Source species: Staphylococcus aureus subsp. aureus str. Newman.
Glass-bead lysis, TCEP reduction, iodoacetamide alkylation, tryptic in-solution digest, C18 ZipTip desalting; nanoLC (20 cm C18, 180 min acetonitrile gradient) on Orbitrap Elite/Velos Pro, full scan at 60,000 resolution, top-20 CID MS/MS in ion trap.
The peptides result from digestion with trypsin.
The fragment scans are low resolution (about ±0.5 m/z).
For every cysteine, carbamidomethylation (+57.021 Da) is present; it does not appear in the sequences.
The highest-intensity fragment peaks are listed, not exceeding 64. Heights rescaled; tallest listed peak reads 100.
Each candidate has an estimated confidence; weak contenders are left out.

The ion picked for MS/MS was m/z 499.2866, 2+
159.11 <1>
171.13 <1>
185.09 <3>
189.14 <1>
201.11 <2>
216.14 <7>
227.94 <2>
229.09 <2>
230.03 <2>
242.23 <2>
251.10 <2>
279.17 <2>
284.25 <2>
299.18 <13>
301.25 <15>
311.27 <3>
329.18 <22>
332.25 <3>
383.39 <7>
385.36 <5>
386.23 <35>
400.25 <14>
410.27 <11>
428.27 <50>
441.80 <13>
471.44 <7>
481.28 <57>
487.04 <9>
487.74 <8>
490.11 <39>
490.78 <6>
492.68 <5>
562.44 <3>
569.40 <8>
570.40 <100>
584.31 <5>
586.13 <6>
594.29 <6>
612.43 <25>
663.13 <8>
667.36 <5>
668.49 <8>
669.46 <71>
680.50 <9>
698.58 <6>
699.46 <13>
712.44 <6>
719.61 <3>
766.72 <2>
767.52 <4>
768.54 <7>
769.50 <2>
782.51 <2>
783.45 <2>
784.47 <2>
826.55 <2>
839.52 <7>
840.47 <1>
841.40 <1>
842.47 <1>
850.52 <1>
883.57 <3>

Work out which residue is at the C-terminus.
Arginine, written R.

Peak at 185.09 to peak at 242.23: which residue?
Gap: 57.14 | Match: glycine (G) | Residue mass: 57.02

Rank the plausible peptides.
1. TGGLVAISGGR[Label:13C(6)15N(4)] - confident, 99%

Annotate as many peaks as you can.
159.11: b2; 185.09: y1; 216.14: b3; 242.23: y2; 299.18: y3; 301.25: a4; 311.27: b4-18; 329.18: b4; 386.23: y4; 400.25: a5; 410.27: b5-18; 428.27: b5; 481.28: b6-18; 490.11: prec-18^2; 570.40: y6; 612.43: b7; 669.46: y7; 699.46: b8; 782.51: y8; 839.52: y9; 840.47: y9 isotope

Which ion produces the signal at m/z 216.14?
The m/z 216.14 peak is b3, meaning the first 3 residues (TGG), charge 1+.

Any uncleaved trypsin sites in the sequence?
Missed cleavages: none.

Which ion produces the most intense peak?
m/z 570.40 is assigned as y6, that is, the last 6 residues (AISGGR), charge 1+.

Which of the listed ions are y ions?
y1, y2, y3, y4, y6, y7, y8 and y9.